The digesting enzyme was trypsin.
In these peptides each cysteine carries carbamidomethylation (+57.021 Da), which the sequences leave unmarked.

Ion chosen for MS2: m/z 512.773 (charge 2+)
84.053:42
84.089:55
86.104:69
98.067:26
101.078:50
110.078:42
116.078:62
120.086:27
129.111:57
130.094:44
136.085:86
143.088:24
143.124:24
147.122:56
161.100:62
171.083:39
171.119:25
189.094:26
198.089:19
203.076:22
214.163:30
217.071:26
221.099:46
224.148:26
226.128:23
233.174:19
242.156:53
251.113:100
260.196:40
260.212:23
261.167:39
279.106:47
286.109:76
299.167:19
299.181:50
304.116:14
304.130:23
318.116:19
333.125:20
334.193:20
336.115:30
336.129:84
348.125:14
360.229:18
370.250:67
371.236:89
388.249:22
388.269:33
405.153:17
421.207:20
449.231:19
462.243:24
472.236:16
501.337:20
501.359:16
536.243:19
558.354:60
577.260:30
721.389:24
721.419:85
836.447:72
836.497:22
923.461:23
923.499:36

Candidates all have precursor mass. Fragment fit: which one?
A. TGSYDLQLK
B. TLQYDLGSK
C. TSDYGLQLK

C, i.e. TSDYGLQLK. The b and y ions that match come to 5 for A, 2 for B and 8 for C.

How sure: almost certain
Peak labels:
| m/z | ion |
|---|---|
| 260.196 | y2 |
| 304.116 | b3 |
| 388.249 | y3 |
| 462.243 | y8^2+ |
| 501.337 | y4 |
| 558.354 | y5 |
| 721.419 | y6 |
| 836.447 | y7 |
| 923.461 | y8 |